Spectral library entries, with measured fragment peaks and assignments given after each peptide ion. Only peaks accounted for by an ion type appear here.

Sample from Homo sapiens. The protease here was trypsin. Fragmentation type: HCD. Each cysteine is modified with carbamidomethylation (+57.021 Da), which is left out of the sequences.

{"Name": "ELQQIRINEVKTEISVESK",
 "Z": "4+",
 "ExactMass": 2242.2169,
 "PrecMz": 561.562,
 "ms2": [[129.102, 100, "y1-H2O"], [130.086, 12, "y1-NH3"], [147.113, 19, "y1"], [159.113, 6, "int(SV-CO)"], [187.107, 5, "int(SV)"], [203.102, 6, "int(TE-CO)"], [215.139, 60, "a2"], [216.133, 20, "y2-H2O"], [225.123, 43, "b2-H2O"], [228.170, 6, "int(VK)"], [231.097, 14, "int(TE)"], [234.145, 83, "y2"], [242.149, 14, "int(LQ)"], [243.133, 6, "b2"], [244.092, 5, "int(NE)"], [257.124, 11, "int(QQ)"], [345.177, 22, "y3-H2O"], [353.181, 75, "b3-H2O"], [363.186, 18, "y3"], [370.208, 12, "int(LQQ)"], [398.250, 6, "int(QIR)"], [462.254, 13, "y4"], [481.239, 19, "b4-H2O"], [510.783, 21, "y9++"], [513.277, 16, "int(RINE)"], [544.637, 46, "y14+++"], [549.288, 52, "y5"], [551.306, 9, "y10-H2O++"], [582.332, 44, "y15+++"], [615.833, 5, "y11-H2O++"], [625.017, 60, "y16+++"], [625.352, 81, "y16+++ M+1"], [662.367, 92, "y6"], [667.703, 39, "y17+++"], [681.861, 13, "y12++"], [705.398, 7, "y18+++"], [738.400, 10, "y13++"], [750.429, 9, "b6-H2O"], [773.404, 6, "y7-H2O"], [791.411, 30, "y7"], [874.451, 9, "y8-H2O"], [882.479, 16, "b15-H2O++"], [892.460, 80, "y8"], [1020.557, 22, "y9"]]}
Match confidence: near certain